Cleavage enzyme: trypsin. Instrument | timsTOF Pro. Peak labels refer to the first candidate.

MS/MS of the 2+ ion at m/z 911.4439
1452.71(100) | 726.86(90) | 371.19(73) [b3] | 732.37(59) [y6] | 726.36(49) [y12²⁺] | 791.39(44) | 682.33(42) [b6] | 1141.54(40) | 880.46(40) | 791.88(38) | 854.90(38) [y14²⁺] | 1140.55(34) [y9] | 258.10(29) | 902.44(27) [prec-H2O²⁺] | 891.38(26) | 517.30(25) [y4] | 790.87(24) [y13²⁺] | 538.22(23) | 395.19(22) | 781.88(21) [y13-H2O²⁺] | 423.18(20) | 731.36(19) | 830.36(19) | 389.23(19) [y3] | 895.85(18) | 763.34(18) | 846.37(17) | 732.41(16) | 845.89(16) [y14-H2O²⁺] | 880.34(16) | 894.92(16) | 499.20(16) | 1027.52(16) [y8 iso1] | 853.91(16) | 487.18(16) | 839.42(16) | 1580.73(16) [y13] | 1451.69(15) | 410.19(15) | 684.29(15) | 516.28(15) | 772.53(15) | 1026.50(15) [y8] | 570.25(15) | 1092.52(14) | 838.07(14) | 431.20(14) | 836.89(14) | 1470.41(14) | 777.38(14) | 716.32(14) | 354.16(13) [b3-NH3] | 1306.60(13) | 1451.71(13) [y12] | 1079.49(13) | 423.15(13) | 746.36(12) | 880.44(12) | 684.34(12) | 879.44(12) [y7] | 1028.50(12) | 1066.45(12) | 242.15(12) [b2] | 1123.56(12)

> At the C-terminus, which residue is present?
That is lysine (K).

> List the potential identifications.
LQEPDVNFFSQQLEK
Reliability: almost certain

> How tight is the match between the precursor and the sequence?
Calculated m/z: 911.4545; error: -11.6 ppm.

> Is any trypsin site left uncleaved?
Zero missed sites.